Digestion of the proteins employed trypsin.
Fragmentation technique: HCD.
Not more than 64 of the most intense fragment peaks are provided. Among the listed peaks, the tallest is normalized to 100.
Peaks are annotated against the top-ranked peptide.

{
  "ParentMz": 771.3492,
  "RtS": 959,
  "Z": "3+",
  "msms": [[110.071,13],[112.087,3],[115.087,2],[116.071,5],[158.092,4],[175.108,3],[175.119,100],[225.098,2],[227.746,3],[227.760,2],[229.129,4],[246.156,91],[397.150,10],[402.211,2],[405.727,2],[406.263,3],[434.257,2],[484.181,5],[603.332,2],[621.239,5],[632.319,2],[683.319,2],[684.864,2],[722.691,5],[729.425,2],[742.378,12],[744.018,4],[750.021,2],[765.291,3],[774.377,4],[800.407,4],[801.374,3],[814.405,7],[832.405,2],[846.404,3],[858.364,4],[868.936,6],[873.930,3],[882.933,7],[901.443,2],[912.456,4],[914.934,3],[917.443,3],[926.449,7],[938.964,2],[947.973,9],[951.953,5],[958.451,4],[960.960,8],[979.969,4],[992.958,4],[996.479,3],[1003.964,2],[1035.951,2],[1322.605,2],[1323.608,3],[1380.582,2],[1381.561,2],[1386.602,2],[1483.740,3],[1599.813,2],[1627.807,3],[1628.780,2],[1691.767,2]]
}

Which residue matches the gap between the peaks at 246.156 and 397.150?
A gap of 150.994 fits cysteine (C) with trioxidation, residue mass 150.994.

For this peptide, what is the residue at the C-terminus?
R = arginine.

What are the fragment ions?
H immonium = 110.071, R-NH3 immonium = 112.087, y1-NH3 = 158.092, y1 = 175.119, internal SH = 225.098, y2-NH3 = 229.129, y2 = 246.156, y3 = 397.150, b4++ = 405.727, b1 = 406.263, y4 = 484.181, y5 = 621.239, precursor-CH4SO+++ = 750.021, y7 = 765.291, b10++ = 774.377, b12++ = 846.404, b13++ = 914.934, b14++ = 958.451, b10-CH4SO = 1483.740, b12-CH4SO = 1627.807

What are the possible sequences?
{"(+304.21)-TTM(+15.99)RPQSFYDGSHSC(+47.98)AR": "probable"}

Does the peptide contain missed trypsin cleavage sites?
There are none.

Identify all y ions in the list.
y1, y2, y3, y4, y5 and y7.

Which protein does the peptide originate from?
S-methyl-5'-thioadenosine phosphorylase (MTAP, Q13126), residues 117 to 133.

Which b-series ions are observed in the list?
b1, b4, b10, b12, b13 and b14.